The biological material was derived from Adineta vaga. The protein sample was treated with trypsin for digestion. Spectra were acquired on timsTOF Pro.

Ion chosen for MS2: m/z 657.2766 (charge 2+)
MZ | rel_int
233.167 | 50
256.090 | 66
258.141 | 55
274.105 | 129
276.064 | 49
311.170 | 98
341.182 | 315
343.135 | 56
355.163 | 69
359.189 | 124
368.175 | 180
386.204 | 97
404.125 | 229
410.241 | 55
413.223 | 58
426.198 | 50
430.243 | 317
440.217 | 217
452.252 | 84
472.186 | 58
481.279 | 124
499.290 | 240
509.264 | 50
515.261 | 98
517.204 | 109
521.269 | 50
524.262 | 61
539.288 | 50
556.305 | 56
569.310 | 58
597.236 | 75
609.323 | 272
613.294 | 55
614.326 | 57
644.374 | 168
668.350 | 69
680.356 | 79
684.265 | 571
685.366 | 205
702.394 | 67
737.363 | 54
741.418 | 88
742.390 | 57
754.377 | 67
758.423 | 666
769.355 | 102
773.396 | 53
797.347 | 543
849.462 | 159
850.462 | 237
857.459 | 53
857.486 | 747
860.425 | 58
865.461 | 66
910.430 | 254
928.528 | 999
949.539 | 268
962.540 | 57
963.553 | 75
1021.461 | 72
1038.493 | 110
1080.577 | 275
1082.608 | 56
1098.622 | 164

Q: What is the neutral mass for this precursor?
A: 1312.539 Da = 2 × (m/z − 1.00728).

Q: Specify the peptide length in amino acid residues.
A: The peptide has 10 residues.

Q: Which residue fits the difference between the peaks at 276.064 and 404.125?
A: gap=128.061; residue=glutamine (Q); residue mass=128.059

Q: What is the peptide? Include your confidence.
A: DC(cam)QILSMMC(cam)R (99%)

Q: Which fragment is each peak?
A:
597.236	y4
684.265	y5
797.347	y6
910.430	y7
1038.493	y8
276.064	b2
404.125	b3
517.204	b4
1021.461	y8-17
Further peaks fit a co-eluting peptide: ESGIAVNTLWPK/2 at m/z 657.86, with b3 274.105, y3 430.243, y5 644.374, y6 758.423, y7 857.486, y8 928.528